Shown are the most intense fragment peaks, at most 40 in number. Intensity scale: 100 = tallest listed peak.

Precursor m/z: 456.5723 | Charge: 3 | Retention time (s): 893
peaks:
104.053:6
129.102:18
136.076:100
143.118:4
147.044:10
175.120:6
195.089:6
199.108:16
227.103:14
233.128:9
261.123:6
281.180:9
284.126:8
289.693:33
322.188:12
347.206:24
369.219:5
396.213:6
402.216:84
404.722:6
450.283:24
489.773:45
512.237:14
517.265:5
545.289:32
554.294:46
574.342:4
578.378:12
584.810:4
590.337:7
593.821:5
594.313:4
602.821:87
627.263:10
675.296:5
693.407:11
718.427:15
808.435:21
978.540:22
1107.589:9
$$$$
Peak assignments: 175.120 (y1 +R) | 322.188 (y2 +F) | 450.283 (y3 +K) | 578.378 (y4 +K) | 289.693 (y4++) | 693.407 (y5 +D) | 347.206 (y5++) | 808.435 (y6 +D) | 404.722 (y6++) | 978.540 (y8 +GI) | 489.773 (y8++) | 1107.589 (y9 +E) | 554.294 (y9++) | 602.821 (y10++ +P) | 402.216 (y10+++) | 261.123 (b2 +YP) | 675.296 (b6) | 281.180 (y4-NH3++) | 545.289 (y9-H2O++) | 593.821 (y10-H2O++) | 594.313 (y10-NH3++) | 233.128 (a2) | 199.108 (internal PE-CO) | 227.103 (internal PE) | 284.126 (internal PEG) | 512.237 (internal PEGID) | 627.263 (internal PEGIDD) | 136.076 (imm. Y)
Interpretation: YPEGIDDKKFR
Chance of being right: 0.99
Chemical formula: C62H94N16O19 | Monoisotopic mass: 1366.6881 Da | Intensity explained: 88% | Protein match: Aspartate aminotransferase (aspC, Q6M080) | Organism: Methanococcus maripaludis | Neutral mass: 1366.695 Da

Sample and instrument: Organisms in this study: Nitratidesulfovibrio vulgaris str. Hildenborough and Methanococcus maripaludis S2. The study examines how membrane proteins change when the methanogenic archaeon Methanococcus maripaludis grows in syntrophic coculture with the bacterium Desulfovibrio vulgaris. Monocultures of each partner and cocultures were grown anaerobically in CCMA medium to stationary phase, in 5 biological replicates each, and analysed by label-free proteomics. The protease here was trypsin. Fragmentation by HCD; spectra measured on Orbitrap Exploris 480.